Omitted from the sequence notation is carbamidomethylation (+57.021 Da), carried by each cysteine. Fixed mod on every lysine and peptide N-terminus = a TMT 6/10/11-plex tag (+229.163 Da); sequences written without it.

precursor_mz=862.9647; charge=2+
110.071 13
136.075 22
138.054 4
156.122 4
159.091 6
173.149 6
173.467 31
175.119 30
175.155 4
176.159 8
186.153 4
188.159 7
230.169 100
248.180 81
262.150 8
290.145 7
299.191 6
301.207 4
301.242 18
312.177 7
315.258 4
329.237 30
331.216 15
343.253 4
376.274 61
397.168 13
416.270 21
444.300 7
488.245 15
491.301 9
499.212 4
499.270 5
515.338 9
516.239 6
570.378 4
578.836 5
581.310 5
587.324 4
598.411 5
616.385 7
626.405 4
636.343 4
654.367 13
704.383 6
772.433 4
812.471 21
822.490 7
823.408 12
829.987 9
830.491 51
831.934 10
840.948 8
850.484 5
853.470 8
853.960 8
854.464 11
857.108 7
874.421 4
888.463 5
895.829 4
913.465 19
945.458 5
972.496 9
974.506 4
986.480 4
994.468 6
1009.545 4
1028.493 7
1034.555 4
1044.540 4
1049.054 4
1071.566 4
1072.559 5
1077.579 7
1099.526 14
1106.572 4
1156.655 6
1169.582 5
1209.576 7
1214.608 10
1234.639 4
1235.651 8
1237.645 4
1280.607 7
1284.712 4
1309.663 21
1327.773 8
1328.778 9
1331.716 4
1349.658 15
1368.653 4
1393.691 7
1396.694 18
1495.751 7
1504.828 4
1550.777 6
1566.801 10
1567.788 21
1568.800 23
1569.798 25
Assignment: VSPIAN[Deamidated]CVYDK
Confidence: firm, 99%
Modified residues: deamidation on N6 | Matched intensity: 38% | Bond coverage: 9 of 10 | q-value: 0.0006 | Taxon: Chaetomium thermophilum | Observed mass: 1723.915 Da | Order not shown by the fragments: P3-I4
Fragment assignments: 230.169 -> whole tag; 376.274 -> y1; 329.237 -> b1; 136.075 -> immonium Y; 1309.663 -> y9; 416.270 -> b2; 812.471 -> b6; 913.465 -> y5; 301.242 -> a1; 1396.694 -> y10; 1349.658 -> b10; 1099.526 -> y7; 654.367 -> y3; 854.464 -> precursor-H2O 2+ isotope; 491.301 -> y2; 972.496 -> b7; 853.960 -> precursor-H2O 2+; 1028.493 -> y6; 598.411 -> a4; 1071.566 -> b8; 1234.639 -> b9; 626.405 -> b4

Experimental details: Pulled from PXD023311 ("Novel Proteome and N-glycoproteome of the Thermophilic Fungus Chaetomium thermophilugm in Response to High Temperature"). Species sampled: Thermochaetoides thermophila. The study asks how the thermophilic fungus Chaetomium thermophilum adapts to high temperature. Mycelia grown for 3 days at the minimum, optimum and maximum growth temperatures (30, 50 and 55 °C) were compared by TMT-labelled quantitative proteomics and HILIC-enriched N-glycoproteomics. Sample details: strain: CGMCC 3.17990; material: mycelium; medium: CCM medium; time: 3 days growth; temperature: 30, 50 and 55 °C mixed in one TMT set; fraction: 17. Protease: trypsin. How were the spectra acquired? On Q Exactive Plus, using HCD.